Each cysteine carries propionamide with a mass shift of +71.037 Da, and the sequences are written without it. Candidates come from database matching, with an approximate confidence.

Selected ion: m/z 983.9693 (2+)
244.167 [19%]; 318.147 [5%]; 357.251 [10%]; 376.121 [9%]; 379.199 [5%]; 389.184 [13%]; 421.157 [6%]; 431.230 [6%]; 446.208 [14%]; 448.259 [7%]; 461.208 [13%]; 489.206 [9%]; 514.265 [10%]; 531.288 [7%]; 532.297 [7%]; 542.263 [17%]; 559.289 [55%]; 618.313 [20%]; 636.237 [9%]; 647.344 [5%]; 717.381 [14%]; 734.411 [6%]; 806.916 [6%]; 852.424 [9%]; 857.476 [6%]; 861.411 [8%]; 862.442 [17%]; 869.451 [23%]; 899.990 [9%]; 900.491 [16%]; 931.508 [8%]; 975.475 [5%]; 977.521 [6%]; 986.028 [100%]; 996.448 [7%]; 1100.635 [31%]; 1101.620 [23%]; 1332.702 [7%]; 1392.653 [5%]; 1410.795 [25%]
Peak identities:
y(5): 618.313
y(6) +V: 717.381
y(8) +TI: 931.508
y(10) +GI: 1101.620
b(3) +[+27.9949]-MTD: 376.121
b(4) +I: 489.206
b(5) +M[+15.9949]: 636.237
a(4): 461.208
parent-NH3^2+: 975.475
Peptide call: [+27.9949]-MTDIM[+15.9949]TEGITIVEDINK
Certainty: possible

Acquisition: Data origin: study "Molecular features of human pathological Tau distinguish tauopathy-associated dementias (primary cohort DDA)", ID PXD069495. Species: Homo sapiens. Sample details: material: cerebral cortex; clinical group: chronic traumatic encephalopathy; extract: sarkosyl-insoluble fraction. Proteolysis was carried out with trypsin. MS used: timsTOF Pro.